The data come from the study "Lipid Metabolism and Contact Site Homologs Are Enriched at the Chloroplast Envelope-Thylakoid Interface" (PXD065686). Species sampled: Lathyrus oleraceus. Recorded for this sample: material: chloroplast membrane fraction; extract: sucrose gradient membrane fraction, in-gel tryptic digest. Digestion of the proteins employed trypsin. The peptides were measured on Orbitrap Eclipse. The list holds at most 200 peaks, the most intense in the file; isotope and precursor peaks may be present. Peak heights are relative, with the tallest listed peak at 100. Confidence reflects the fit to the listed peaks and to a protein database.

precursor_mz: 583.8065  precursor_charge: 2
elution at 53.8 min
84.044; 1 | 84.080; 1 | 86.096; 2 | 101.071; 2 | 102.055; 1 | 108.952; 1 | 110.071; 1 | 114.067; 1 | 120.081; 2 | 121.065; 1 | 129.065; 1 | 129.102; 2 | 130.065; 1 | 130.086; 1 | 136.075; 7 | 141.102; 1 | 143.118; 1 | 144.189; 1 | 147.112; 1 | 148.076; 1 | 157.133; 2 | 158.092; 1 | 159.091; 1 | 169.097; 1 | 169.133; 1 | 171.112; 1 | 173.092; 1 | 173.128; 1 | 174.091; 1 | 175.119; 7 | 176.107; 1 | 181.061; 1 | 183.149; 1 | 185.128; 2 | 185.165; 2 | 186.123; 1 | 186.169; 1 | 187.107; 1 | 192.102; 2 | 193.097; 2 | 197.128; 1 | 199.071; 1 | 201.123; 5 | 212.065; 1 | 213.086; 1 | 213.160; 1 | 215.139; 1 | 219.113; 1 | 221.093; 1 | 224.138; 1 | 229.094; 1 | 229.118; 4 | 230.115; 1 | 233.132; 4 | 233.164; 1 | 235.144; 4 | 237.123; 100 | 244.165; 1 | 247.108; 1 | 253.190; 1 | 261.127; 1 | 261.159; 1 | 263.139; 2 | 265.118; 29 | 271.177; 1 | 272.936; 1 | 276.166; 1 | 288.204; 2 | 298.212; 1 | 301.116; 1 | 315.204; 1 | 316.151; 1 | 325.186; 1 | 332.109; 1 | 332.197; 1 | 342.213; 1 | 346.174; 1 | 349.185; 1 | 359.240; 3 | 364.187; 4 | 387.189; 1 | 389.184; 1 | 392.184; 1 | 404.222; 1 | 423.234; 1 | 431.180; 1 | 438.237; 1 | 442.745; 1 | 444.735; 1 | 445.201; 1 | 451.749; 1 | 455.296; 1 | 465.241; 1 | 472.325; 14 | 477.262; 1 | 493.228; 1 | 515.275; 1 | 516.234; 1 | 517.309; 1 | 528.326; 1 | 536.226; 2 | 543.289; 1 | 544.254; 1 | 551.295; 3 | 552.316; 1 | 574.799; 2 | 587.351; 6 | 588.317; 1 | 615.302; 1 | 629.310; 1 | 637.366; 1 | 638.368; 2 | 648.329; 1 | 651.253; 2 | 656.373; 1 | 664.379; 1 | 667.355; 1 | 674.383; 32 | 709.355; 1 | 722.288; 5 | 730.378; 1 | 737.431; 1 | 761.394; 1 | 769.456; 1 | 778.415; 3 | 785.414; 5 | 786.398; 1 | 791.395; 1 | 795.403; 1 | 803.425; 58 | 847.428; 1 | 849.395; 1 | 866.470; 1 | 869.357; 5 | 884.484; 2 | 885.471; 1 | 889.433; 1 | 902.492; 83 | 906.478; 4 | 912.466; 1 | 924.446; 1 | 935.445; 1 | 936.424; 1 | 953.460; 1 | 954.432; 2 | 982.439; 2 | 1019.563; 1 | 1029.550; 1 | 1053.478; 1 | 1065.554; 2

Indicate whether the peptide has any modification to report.
No, nothing to report.

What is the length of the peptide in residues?
Residues: 10.

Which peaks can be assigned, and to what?
- 175.119: y1 +R
- 288.204: y2 +L
- 359.240: y3 +A
- 472.325: y4 +L
- 587.351: y5 +D
- 674.383: y6 +S
- 803.425: y7 +E
- 902.492: y8 +V
- 451.749: y8++
- 1065.554: y9 +Y
- 265.118: b2 +TY
- 364.187: b3 +V
- 493.228: b4 +E
- 158.092: y1-NH3
- 271.177: y2-NH3
- 342.213: y3-NH3
- 455.296: y4-NH3
- 656.373: y6-H2O
- 785.414: y7-H2O
- 786.398: y7-NH3
- 884.484: y8-H2O
- 885.471: y8-NH3
- 442.745: y8-H2O++
- 247.108: b2-H2O
- 346.174: b3-H2O
- 237.123: a2
- 574.799: prec-H2O++
- 157.133: internal LA-CO
- 185.128: internal LA
- 201.123: internal VE-CO
- 229.118: internal VE
- 235.144: internal YV-CO
- 263.139: internal YV
- 298.212: internal LAL
- 316.151: internal VES
- 332.109: internal ESD
- 387.189: internal SDLA
- 392.184: internal YVE
- 431.180: internal VESD
- 84.044: Imm-E-H2O
- 86.096: Imm-L/I
- 102.055: Imm-E
- 136.075: Imm-Y

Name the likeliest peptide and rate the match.
TYVESDLALR (very strong)

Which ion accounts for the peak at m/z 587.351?
The ion y5 gives the peak at m/z 587.351; it corresponds to the last 5 residues (DLALR), charge 1+.

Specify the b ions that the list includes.
b2, b3 and b4.